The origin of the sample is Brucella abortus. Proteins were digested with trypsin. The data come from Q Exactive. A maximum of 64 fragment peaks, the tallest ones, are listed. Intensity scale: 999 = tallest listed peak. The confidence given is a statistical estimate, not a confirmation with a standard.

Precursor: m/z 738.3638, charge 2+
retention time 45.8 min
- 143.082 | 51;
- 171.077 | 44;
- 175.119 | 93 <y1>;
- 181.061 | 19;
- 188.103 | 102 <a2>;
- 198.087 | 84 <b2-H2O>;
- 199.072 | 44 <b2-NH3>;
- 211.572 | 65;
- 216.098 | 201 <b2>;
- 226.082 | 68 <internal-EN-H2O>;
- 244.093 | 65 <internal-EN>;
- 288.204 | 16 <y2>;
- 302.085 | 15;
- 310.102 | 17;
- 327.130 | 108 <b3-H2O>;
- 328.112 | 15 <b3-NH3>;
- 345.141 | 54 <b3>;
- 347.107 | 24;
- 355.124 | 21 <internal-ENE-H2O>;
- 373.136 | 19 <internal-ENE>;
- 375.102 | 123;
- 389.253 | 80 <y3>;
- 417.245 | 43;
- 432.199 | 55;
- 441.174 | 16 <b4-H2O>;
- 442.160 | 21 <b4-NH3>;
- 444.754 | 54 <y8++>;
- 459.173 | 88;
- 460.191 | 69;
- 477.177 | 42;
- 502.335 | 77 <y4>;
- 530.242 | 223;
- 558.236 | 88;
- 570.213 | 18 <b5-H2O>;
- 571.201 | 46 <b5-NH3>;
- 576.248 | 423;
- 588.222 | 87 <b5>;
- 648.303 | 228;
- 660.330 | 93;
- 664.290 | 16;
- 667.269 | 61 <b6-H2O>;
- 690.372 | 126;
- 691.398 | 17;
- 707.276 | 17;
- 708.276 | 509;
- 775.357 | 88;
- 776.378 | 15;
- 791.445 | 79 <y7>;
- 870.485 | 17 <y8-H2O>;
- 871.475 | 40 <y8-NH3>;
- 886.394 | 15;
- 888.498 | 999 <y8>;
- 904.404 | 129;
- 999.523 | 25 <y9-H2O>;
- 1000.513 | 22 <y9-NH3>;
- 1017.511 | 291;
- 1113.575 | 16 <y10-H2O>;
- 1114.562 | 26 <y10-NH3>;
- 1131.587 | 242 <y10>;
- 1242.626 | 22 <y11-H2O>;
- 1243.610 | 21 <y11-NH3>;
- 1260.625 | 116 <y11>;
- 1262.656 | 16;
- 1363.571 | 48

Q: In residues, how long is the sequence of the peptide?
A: Number of residues: 13.

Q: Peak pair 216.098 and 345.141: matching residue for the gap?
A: Measured gap 129.043 versus residue mass 129.043: a match to glutamate (E).

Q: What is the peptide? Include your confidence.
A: NTENEPTGMLTIR
Confidence: 99%

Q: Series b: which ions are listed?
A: b2, b3 and b5.

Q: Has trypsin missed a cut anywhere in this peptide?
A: Zero.

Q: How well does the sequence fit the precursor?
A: Calculation gives m/z 738.3616, hence an error of +3.0 ppm.

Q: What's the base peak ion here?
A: m/z 888.498 corresponds to y8, i.e. the last 8 residues (PTGMLTIR), charge 1+.